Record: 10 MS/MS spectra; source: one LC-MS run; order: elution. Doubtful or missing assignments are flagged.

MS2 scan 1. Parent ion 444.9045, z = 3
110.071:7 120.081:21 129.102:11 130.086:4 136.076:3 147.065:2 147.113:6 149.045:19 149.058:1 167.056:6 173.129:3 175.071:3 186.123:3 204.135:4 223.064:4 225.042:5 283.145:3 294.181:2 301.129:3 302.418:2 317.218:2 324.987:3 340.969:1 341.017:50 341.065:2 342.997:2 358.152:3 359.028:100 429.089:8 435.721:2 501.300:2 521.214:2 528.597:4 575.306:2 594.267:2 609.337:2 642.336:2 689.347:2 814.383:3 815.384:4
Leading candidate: DSEKLK[+57.0215]EEIGK (prob. 0.20); alternatively DSEK[+57.0215]LKEEIGK (prob. 0.20)
Positional isomers that this scan does not fully resolve.
Observed mass: 1331.692 Da
Fragment ions (best match):
- 147.11: y1
- 204.14: y2
- 317.22: y3
- 575.31: y5
- 501.30: y8 2+
- 609.34: y10 2+
- 129.10: y1-H2O
- 130.09: y1-NH3
- 186.12: y2-H2O
- 435.72: b7-NH3 2+
- 175.07: a2

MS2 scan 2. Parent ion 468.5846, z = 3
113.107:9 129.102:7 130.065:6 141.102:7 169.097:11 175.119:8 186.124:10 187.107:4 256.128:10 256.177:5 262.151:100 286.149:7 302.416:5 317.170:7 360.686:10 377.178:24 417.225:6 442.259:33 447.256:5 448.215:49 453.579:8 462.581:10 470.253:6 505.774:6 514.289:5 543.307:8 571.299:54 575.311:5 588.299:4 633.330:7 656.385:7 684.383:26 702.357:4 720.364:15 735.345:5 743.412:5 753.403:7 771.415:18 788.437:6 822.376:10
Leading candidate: RVWELSK[+58.0055]ANSR (prob. 0.70)
Observed mass: 1402.732 Da
Fragment ions:
- 175.12: y1
- 262.15: y2
- 633.33: y5
- 317.17: y5 2+
- 720.36: y6
- 360.69: y6 2+
- 417.23: y7 2+
- 256.18: b2
- 442.26: b3
- 571.30: b4
- 684.38: b5
- 771.42: b6
- 702.36: y6-H2O
- 753.40: b6-H2O
- 470.25: b7-H2O 2+
- 505.77: b8-H2O 2+
- 543.31: a4
- 656.39: a5
- 462.58: precursor-H2O 3+

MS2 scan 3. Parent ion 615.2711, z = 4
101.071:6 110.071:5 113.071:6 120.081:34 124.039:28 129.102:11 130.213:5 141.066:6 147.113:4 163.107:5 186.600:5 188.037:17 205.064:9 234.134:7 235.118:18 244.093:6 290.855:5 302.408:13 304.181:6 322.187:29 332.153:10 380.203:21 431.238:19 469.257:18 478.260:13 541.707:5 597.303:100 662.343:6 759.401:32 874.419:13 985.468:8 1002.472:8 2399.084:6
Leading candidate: GM[+15.9949]DSC[+57.0215]KGDSGGAFAVQDPNDK[+57.0215]TK (prob. 0.35)
Observed mass: 2457.055 Da
Fragment ions:
- 147.11: y1
- 662.34: y5
- 759.40: y6
- 380.20: y6 2+
- 874.42: y7
- 1002.47: y8
- 205.06: b2
- 129.10: y1-H2O
- 985.47: y8-NH3
- 141.07: b2-CH4SO
- 101.07: imm(Q)
- 120.08: imm(F)

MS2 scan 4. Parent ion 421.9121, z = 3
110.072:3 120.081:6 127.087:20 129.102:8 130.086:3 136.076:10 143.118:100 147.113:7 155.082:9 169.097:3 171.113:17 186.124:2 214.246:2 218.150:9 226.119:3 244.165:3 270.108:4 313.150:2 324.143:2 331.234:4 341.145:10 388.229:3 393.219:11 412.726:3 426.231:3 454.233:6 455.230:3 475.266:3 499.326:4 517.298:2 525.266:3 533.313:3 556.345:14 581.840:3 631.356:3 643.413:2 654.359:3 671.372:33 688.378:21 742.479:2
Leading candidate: TPWHVTIK[+57.0215]PK (prob. 0.40)
Observed mass: 1262.714 Da
Fragment ions:
- 147.11: y1
- 244.17: y2
- 643.41: y5
- 742.48: y6
- 533.31: y8 2+
- 581.84: y9 2+
- 388.23: y9 3+
- 129.10: y1-H2O
- 130.09: y1-NH3
- 171.11: a2
- 110.07: imm(H)

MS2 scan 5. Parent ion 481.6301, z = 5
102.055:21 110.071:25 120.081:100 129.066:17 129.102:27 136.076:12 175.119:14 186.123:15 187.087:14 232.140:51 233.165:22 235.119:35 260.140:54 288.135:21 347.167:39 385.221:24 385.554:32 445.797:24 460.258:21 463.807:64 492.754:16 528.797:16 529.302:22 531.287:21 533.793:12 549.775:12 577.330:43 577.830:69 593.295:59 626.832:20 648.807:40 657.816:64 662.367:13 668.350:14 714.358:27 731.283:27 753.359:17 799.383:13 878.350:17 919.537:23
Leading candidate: VNKDDEEFIESNK[+58.0055]MHAINGR (prob. 0.35)
Observed mass: 2403.114 Da
Fragment ions:
- 175.12: y1
- 232.14: y2
- 492.75: y8 2+
- 549.78: y9 2+
- 593.30: y10 2+
- 657.82: y11 2+
- 714.36: y12 2+
- 648.81: y11-H2O 2+
- 186.12: a2
- 102.06: imm(E)
- 110.07: imm(H)
- 120.08: imm(F)

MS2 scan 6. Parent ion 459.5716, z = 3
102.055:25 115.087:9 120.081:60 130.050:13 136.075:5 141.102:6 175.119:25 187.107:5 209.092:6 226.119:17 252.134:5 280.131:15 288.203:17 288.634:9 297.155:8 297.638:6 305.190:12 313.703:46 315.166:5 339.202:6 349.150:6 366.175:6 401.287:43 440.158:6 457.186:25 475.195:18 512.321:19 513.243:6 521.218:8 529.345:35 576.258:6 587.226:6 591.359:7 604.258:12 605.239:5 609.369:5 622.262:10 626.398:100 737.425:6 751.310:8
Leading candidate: EK[+57.0215]C[+57.0215]FEPQLLR (prob. 0.35); alternatively [+57.0215]-EKC[+57.0215]FEPQLLR (prob. 0.35)
Positional isomers that this scan does not fully resolve.
Observed mass: 1375.693 Da
Fragment ions (best match):
- 175.12: y1
- 288.20: y2
- 401.29: y3
- 529.35: y4
- 626.40: y5
- 313.70: y5 2+
- 315.17: b2
- 475.20: b3
- 622.26: b4
- 751.31: b5
- 512.32: y4-NH3
- 609.37: y5-NH3
- 305.19: y5-NH3 2+
- 737.43: y6-H2O
- 297.16: b2-H2O
- 457.19: b3-H2O
- 604.26: b4-H2O
- 605.24: b4-NH3
- 102.06: a1
- 226.12: int. PQ
- 339.20: int. PQL
- 120.08: imm(F)

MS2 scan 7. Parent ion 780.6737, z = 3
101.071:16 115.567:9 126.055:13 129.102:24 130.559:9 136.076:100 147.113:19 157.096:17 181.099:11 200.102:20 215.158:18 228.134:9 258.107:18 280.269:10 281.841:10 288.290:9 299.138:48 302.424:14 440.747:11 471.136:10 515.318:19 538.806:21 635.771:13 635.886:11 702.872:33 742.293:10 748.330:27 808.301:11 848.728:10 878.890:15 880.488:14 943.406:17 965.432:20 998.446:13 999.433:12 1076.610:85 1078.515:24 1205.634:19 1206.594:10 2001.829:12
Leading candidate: YYQENFC[+57.0215]EQIC[+57.0215]SK[+57.0215]QETR (prob. 0.35)
Observed mass: 2338.999 Da
Fragment ions:
- 965.43: y7
- 1078.52: y8
- 1206.59: y9
- 748.33: y11 2+
- 878.89: y13 2+
- 943.41: y14 2+
- 998.45: y15-H2O 2+
- 299.14: a2
- 101.07: imm(Q)
- 136.08: imm(Y)

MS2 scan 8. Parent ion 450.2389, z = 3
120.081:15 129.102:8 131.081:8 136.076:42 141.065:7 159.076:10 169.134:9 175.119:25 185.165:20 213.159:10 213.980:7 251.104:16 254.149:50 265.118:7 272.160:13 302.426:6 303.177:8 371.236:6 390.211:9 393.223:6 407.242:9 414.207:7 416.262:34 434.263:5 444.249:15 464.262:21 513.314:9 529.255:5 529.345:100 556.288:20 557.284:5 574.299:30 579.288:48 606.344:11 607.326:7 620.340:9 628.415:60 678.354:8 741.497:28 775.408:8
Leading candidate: KNFPSPVDAAFR (prob. 0.99)
Cleavages seen: 7 of 11; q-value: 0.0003; Observed mass: 1347.695 Da; Termini: one end was not made by the enzyme; Order not fixed by the main ion series: K1-F3, P4-S5, A10-F11
Fragment ions:
- 175.12: y1
- 393.22: y3
- 464.26: y4
- 579.29: y5
- 678.35: y6
- 775.41: y7
- 390.21: b3
- 574.30: b5
- 556.29: b5-H2O
- 120.08: imm(F)

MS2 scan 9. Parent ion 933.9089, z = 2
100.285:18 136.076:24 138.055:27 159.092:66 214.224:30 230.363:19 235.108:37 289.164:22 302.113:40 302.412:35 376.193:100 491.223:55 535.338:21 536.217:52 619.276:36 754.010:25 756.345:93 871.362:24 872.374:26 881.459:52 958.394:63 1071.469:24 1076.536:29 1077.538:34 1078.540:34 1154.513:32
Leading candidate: AYWDIM[+15.9949]ISN[+0.9840]HQN[+0.9840]SNR (prob. 0.98)
Cleavages seen: 10 of 14; Observed mass: 1865.803 Da; Order not fixed by the main ion series: A1-Y2, W3-D4, I5-M6, N14-R15
Fragment ions:
- 289.16: y2
- 376.19: y3
- 491.22: y4
- 619.28: y5
- 756.35: y6
- 871.36: y7
- 958.39: y8
- 1071.47: y9
- 235.11: b2
- 536.22: b4
- 1154.51: y10-CH4SO
- 302.11: int. WD
- 136.08: imm(Y)
- 159.09: imm(W)

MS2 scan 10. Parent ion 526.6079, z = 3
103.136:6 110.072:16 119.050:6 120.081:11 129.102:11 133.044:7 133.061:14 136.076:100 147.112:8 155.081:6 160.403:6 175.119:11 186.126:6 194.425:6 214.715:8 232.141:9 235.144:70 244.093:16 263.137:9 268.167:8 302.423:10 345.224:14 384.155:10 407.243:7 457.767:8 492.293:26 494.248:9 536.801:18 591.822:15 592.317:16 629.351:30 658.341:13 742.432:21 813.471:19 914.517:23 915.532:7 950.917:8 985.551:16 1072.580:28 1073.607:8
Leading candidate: VYDQSATALHFLGR (prob. 0.99)
Cleavages seen: 11 of 13; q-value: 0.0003; Observed mass: 1576.802 Da; Termini: one end was not made by the enzyme; Order not fixed by the main ion series: V1-Y2, D3-Q4
Fragment ions:
- 175.12: y1
- 232.14: y2
- 345.22: y3
- 492.29: y4
- 629.35: y5
- 742.43: y6
- 813.47: y7
- 407.24: y7 2+
- 914.52: y8
- 457.77: y8 2+
- 985.55: y9
- 1072.58: y10
- 536.80: y10 2+
- 658.34: y12 2+
- 263.14: b2
- 591.82: y11-H2O 2+
- 592.32: y11-NH3 2+
- 235.14: a2
- 244.09: int. DQ
- 110.07: imm(H)
- 120.08: imm(F)
- 136.08: imm(Y)

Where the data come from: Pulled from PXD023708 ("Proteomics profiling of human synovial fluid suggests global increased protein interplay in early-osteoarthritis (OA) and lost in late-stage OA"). The sample is from Homo sapiens. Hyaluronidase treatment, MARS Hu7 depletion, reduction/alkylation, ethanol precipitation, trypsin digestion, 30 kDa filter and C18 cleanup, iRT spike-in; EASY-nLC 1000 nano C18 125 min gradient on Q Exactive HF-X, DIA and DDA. Sample details: material: synovial fluid; clinical group: knee osteoarthritis. enzyme=trypsin. Spectra were acquired by HCD fragmentation; the instrument was Q Exactive HF-X.